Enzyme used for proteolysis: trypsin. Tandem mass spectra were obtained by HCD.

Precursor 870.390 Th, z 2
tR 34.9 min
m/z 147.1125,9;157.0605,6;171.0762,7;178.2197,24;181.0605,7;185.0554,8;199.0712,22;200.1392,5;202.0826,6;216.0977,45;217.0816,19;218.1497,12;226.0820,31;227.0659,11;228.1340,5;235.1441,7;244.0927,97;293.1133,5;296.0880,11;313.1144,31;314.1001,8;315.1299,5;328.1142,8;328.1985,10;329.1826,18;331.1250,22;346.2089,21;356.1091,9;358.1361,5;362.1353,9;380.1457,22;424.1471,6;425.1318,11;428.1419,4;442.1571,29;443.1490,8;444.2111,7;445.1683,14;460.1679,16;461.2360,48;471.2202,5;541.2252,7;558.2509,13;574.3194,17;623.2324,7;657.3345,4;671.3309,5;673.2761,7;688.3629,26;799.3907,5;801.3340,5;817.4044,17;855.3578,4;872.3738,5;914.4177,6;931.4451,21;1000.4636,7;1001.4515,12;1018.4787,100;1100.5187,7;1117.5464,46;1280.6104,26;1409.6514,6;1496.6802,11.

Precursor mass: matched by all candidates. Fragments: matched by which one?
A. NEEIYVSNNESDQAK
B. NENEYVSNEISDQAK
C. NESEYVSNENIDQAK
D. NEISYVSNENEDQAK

NESEYVSNENIDQAK, choice C. Ion matches (b and y): 6 for A, 7 for B, 17 for C and 7 for D.

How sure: firm, 99%
Identified fragments:
| m/z | ion |
|---|---|
| 147.11 | y1 |
| 199.07 | internal ES-18 |
| 200.14 | y2-18 |
| 202.08 | internal SN |
| 216.10 | a2 |
| 217.08 | internal ES |
| 218.15 | y2 |
| 226.08 | b2-18 |
| 227.07 | b2-17 |
| 228.13 | internal NI |
| 244.09 | b2 |
| 293.11 | internal EY |
| 313.11 | b3-18 |
| 314.10 | b3-17 |
| 315.13 | internal DQA |
| 328.20 | y3-18 |
| 329.18 | y3-17 |
| 331.13 | b3 |
| 346.21 | y3 |
| 358.14 | internal NEN |
| 362.14 | internal SEY-18 |
| 380.15 | internal SEY |
| 442.16 | b4-18 |
| 444.21 | y4-17 |
| 445.17 | internal SNEN |
| 460.17 | b4 |
| 461.24 | y4 |
| 471.22 | internal NENI |
| 574.32 | y5 |
| 623.23 | b5 |
| 671.33 | y6-17 |
| 688.36 | y6 |
| 799.39 | y7-18 |
| 817.40 | y7 |
| 914.42 | y8-17 |
| 931.45 | y8 |
| 1000.46 | y9-18 |
| 1001.45 | y9-17 |
| 1018.48 | y9 |
| 1100.52 | y10-17 |
| 1117.55 | y10 |
| 1280.61 | y11 |
| 1409.65 | y12 |
| 1496.68 | y13 |